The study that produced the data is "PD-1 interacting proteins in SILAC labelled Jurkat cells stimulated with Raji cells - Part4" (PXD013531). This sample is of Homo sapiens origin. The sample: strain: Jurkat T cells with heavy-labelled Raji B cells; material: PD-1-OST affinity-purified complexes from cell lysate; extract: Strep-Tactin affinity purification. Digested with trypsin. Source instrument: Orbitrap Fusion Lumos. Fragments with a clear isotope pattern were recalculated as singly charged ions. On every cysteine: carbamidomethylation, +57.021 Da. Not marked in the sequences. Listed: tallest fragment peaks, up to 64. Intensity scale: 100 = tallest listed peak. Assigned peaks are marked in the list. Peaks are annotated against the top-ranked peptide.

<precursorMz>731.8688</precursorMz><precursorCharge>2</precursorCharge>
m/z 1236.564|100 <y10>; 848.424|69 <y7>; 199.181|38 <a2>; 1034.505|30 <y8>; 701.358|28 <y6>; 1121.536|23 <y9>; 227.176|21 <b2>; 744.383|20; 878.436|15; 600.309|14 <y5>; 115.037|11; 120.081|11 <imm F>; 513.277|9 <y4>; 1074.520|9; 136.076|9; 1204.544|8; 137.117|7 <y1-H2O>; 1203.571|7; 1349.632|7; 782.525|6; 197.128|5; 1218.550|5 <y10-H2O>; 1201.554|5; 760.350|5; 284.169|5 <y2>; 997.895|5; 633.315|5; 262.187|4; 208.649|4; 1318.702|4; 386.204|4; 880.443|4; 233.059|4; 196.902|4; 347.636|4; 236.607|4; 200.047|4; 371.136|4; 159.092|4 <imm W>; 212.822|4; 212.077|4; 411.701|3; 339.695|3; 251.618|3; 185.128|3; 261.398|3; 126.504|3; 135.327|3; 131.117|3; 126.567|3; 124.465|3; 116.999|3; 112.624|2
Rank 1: LLDSWFTSTQEK[Label:13C(6)15N(2)] 99%
Formula: C60[13C]6H99N13[15N]2O22
Mass error: -0.0 ppm
Matched intensity: 64%
Protein's organism: Homo sapiens
Observed mass: 1461.723 Da
Residues the ladder does not order: T9-Q10, E11-K12